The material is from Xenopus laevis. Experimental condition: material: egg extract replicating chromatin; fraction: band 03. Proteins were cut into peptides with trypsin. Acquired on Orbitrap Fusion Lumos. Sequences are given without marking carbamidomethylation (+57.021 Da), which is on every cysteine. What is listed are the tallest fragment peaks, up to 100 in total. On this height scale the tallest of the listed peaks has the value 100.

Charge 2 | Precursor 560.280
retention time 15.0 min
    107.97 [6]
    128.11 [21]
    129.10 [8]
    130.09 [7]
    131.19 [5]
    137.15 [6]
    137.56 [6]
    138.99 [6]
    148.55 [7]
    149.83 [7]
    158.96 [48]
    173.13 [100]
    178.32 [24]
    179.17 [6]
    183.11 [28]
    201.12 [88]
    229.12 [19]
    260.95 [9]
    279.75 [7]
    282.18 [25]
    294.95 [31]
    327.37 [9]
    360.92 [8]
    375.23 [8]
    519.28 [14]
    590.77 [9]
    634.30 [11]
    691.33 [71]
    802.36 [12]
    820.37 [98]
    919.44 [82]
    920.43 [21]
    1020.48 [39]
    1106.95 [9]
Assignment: VTVEGDGSLDK (99%)
Elemental formula: C46H78N12O20
Calculated mass: 1118.5455 Da
Matched intensity: 71%
Bonds covered: 7 of 10
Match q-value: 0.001
Marked peaks: {"y1-H2O": 129.10, "y1-NH3": 130.09, "a2": 173.13, "b2-H2O": 183.11, "b2": 201.12, "internal-VE": 229.12, "b3-H2O": 282.18, "y3": 375.23, "y5": 519.28, "y6": 634.30, "y7": 691.33, "y8-H2O": 802.36, "y8": 820.37, "y9": 919.44, "y10": 1020.48}